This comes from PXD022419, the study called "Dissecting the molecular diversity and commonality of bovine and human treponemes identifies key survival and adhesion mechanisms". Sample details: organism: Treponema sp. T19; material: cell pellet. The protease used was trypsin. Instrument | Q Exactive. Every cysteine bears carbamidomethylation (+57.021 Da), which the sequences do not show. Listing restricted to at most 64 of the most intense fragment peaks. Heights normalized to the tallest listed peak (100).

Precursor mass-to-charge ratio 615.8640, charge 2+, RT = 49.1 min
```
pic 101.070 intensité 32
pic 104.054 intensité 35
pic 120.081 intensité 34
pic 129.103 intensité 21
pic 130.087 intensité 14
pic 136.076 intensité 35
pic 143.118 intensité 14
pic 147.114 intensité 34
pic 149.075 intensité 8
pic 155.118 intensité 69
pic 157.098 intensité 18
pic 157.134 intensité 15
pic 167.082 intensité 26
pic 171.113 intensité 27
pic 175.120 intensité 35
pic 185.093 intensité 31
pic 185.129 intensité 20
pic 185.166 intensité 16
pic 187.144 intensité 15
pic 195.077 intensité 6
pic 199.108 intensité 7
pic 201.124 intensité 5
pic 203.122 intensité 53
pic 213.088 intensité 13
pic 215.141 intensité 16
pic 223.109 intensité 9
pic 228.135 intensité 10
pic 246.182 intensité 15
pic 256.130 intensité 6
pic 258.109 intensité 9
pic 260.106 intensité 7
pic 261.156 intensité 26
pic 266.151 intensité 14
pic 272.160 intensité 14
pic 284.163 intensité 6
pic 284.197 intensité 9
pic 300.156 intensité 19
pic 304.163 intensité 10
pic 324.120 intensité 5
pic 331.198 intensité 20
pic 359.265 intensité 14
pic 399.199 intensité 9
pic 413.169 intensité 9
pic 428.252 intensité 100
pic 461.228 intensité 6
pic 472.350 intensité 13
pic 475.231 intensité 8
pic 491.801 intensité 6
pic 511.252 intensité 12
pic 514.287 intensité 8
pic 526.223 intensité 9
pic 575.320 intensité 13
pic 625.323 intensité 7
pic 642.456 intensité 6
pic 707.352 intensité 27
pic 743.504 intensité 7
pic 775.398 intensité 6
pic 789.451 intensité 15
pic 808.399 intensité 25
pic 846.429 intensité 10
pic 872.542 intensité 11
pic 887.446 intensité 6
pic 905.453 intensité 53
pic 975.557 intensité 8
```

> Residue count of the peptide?
Residue count: 11.

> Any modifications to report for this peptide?
No, there is none to report.

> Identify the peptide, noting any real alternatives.
VMQETAVLLVK
Reliability: 99%
Could also be: nothing close

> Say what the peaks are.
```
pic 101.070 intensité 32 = immonium Q
pic 104.054 intensité 35 = immonium M
pic 120.081 intensité 34 = unknown
pic 129.103 intensité 21 = y1-H2O
pic 130.087 intensité 14 = y1-NH3
pic 136.076 intensité 35 = unknown
pic 143.118 intensité 14 = unknown
pic 147.114 intensité 34 = y1
pic 149.075 intensité 8 = unknown
pic 155.118 intensité 69 = unknown
pic 157.098 intensité 18 = unknown
pic 157.134 intensité 15 = unknown
pic 167.082 intensité 26 = unknown
pic 171.113 intensité 27 = unknown
pic 175.120 intensité 35 = unknown
pic 185.093 intensité 31 = unknown
pic 185.129 intensité 20 = unknown
pic 185.166 intensité 16 = unknown
pic 187.144 intensité 15 = unknown
pic 195.077 intensité 6 = unknown
pic 199.108 intensité 7 = unknown
pic 201.124 intensité 5 = unknown
pic 203.122 intensité 53 = a2
pic 213.088 intensité 13 = unknown
pic 215.141 intensité 16 = unknown
pic 223.109 intensité 9 = unknown
pic 228.135 intensité 10 = unknown
pic 246.182 intensité 15 = y2
pic 256.130 intensité 6 = unknown
pic 258.109 intensité 9 = unknown
pic 260.106 intensité 7 = unknown
pic 261.156 intensité 26 = unknown
pic 266.151 intensité 14 = unknown
pic 272.160 intensité 14 = unknown
pic 284.163 intensité 6 = unknown
pic 284.197 intensité 9 = unknown
pic 300.156 intensité 19 = unknown
pic 304.163 intensité 10 = unknown
pic 324.120 intensité 5 = unknown
pic 331.198 intensité 20 = unknown
pic 359.265 intensité 14 = y3
pic 399.199 intensité 9 = unknown
pic 413.169 intensité 9 = unknown
pic 428.252 intensité 100 = unknown
pic 461.228 intensité 6 = unknown
pic 472.350 intensité 13 = y4
pic 475.231 intensité 8 = unknown
pic 491.801 intensité 6 = y9-H2O²⁺
pic 511.252 intensité 12 = unknown
pic 514.287 intensité 8 = unknown
pic 526.223 intensité 9 = unknown
pic 575.320 intensité 13 = unknown
pic 625.323 intensité 7 = unknown
pic 642.456 intensité 6 = y6
pic 707.352 intensité 27 = unknown
pic 743.504 intensité 7 = y7
pic 775.398 intensité 6 = unknown
pic 789.451 intensité 15 = unknown
pic 808.399 intensité 25 = unknown
pic 846.429 intensité 10 = unknown
pic 872.542 intensité 11 = y8
pic 887.446 intensité 6 = unknown
pic 905.453 intensité 53 = unknown
pic 975.557 intensité 8 = unknown
```

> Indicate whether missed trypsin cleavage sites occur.
Missed cleavages: none.

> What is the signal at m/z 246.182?
mz=246.182; ion=y2; description=the last 2 residues (VK), charge 1+